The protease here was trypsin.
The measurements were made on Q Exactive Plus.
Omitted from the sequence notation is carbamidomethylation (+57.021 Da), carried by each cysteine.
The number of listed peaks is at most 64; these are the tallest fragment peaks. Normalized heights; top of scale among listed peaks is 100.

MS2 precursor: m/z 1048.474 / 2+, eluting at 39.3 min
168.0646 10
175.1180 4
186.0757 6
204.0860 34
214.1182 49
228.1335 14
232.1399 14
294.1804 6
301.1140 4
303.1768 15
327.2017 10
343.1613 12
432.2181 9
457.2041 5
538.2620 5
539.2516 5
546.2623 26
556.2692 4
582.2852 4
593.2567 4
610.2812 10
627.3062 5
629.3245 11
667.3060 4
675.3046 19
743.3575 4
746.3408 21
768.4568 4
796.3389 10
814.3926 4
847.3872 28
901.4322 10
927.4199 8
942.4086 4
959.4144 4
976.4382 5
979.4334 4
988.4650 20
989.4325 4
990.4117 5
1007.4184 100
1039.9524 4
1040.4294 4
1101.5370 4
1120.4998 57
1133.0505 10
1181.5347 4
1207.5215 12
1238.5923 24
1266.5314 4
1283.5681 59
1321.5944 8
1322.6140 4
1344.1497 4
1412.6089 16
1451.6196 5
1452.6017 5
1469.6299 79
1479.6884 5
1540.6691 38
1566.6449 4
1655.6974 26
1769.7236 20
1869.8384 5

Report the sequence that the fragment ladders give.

Taking the precursor at m/z 1048.474 with its charge of 2+, we get a neutral mass of 2094.933 Da.

Starting from water plus a proton (19.018), the y series reads from the C-terminus:
y1 175.1180: +156.1002 = R
y2 232.1399: +57.0219 = G
y3 303.1768: +71.0369 = A
y4 432.2181: +129.0413 = E
y5 546.2623: +114.0442 = N
y6 675.3046: +129.0423 = E
y7 746.3408: +71.0362 = A
y8 847.3872: +101.0464 = T
y9 1007.4184: +160.0312 = C(+57.02)
y10 1120.4998: +113.0814 = L/I
y11 1283.5681: +163.0683 = Y
y12 1412.6089: +129.0408 = E
y13 1469.6299: +57.0210 = G
y14 1540.6691: +71.0392 = A
y15 1655.6974: +115.0283 = D
y16 1769.7236: +114.0262 = N
From the end of the y ladder to the whole peptide (MH+): 326.22 = residues not identified by this step

Reading from the N-terminal end, the b series starts at a proton (1.007):
b2 214.1182: +213.1109 = possibly G + R, or N + V (order not shown)
b3 327.2017: +113.0835 = L/I
b5 556.2692: +229.0675 = possibly D + N (order not shown)
b6 627.3062: +71.0370 = A
b? 976.4382: +349.1320 = possibly W + Y (order not shown)

Sequence with mass gaps: [213.1109]LNDAGEYLCTAENEAGR. Each L may be isoleucine.

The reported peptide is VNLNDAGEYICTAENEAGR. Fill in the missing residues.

- VN: calculated 213.111, observed 213.1109
Peptide mass: 2094.928 Da (calculated).

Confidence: very strong
Ion assignments:
y1 175.1180
y2 232.1399
y3 303.1768
y4 432.2181
y5 546.2623
y6 675.3046
y7 746.3408
y8 847.3872
y9 1007.4184
y10 1120.4998
y11 1283.5681
y12 1412.6089
y13 1469.6299
y14 1540.6691
y15 1655.6974
y16 1769.7236
b2 214.1182
b3 327.2017
b5 556.2692
b6 627.3062
b9 976.4382
y11-NH3 1266.5314
y13-H2O 1451.6196
y13-NH3 1452.6017
b5-H2O 538.2620
b6-NH3 610.2812
b7-NH3 667.3060
b8-NH3 796.3389
b9-NH3 959.4144
precursor-NH3^2+ 1039.9524
internal NL 228.1335
internal NDA 301.1140
internal LND 343.1613
internal NLND 457.2041